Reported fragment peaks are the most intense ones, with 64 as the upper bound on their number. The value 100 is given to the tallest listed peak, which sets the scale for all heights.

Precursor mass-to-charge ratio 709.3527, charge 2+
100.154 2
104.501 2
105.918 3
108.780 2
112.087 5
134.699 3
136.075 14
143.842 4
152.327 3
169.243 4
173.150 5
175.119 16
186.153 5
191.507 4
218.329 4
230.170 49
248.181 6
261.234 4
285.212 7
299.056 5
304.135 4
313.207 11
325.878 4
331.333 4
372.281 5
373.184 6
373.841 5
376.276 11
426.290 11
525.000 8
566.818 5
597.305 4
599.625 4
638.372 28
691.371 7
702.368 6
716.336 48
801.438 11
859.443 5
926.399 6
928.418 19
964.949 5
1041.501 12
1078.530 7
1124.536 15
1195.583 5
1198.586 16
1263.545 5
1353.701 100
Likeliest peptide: (+229.16)-M(+15.99)LPDYYNTR [98%]
Modified residues: a TMT 6/10/11-plex tag on the N-terminus and oxidation on M1
Molecular formula: C60[13C]4H97N14[15N]O19S
Calculated monoisotopic mass: 1416.6910 Da
Intensity explained: 46%
Cleavages seen: 4 of 8
Precursor neutral mass: 1416.691 Da
Peak labels: whole tag at 230.170; y5 at 716.336; b4-CH4SO at 638.372; y7 at 928.418; y1 at 175.119; b7-H2O at 1124.536; Imm-Y at 136.075; y8 at 1041.501; b2-CH4SO at 426.290; b5-CH4SO at 801.438; y3-NH3 at 373.184; b4 at 702.368; Imm-R-NH3 at 112.087

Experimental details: The sample material stems from Canis lupus familiaris. The sample was digested using trypsin. Mass spectrometer: Orbitrap Fusion Lumos.